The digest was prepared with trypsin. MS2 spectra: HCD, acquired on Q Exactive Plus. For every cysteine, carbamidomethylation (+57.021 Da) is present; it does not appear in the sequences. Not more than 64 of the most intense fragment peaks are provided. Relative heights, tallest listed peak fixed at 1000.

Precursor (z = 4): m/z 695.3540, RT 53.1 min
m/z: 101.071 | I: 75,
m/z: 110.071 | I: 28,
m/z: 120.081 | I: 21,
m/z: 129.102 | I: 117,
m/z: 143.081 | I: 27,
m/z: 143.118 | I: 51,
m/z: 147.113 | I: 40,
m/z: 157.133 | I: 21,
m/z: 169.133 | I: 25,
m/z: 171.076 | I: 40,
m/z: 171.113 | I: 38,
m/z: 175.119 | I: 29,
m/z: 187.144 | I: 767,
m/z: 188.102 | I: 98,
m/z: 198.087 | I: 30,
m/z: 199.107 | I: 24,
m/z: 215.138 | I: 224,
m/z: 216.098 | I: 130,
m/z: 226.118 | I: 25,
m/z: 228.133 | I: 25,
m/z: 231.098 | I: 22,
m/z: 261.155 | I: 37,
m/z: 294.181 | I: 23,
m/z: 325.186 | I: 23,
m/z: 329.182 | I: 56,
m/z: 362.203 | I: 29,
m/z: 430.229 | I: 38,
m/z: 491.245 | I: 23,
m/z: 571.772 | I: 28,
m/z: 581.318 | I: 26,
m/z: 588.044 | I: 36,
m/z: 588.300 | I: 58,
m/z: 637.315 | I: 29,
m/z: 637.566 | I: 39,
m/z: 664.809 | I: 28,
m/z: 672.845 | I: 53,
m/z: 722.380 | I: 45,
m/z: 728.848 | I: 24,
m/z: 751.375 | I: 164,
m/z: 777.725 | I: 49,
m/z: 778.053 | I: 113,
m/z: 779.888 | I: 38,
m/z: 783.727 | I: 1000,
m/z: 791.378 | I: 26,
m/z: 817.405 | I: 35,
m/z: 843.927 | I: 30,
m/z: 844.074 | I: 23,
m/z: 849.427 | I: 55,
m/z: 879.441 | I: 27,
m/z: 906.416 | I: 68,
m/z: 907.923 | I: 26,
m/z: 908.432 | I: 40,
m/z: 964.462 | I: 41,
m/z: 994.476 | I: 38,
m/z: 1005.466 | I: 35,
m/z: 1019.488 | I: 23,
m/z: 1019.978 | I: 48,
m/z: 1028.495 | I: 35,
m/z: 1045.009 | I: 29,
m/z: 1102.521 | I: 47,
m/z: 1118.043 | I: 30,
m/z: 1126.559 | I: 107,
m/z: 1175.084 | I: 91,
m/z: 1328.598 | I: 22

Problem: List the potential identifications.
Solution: TLNTPPVQLEQTKGEHVDQATETNK
Confidence: 0.99

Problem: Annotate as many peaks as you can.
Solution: 783.727 = y21³⁺ | 187.144 = a2 | 215.138 = b2 | 751.375 = y20³⁺ | 216.098 = int. NT | 129.102 = y1-H2O | 1126.559 = y20²⁺ | 188.102 = int. NT-CO | 1175.084 = y21²⁺ | 101.071 = immonium Q | 906.416 = y8 | 329.182 = b3 | 1019.978 = y18-NH3²⁺ | 964.462 = y17²⁺ | 147.113 = y1 | 908.432 = y16²⁺ iso1 | 171.113 = int. TP-CO | 430.229 = b4 | 261.155 = y2 | 817.405 = y22³⁺ | 1028.495 = y18²⁺ | 198.087 = int. NT-H2O | 1118.043 = y20-NH3²⁺ | 362.203 = y3 | 571.772 = y10²⁺ | 110.071 = immonium H | 664.809 = y12²⁺ | 907.923 = y16²⁺ | 791.378 = y7 | 228.133 = int. LN | 199.107 = int. TP | 728.848 = y13²⁺ | 294.181 = int. PPV | 325.186 = int. PVQ | 491.245 = y4 | 1019.488 = y18-H2O²⁺ | 231.098 = int. TE | 1328.598 = y12

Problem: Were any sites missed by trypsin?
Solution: 1 missed: after K13.

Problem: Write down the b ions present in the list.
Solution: b2, b3 and b4.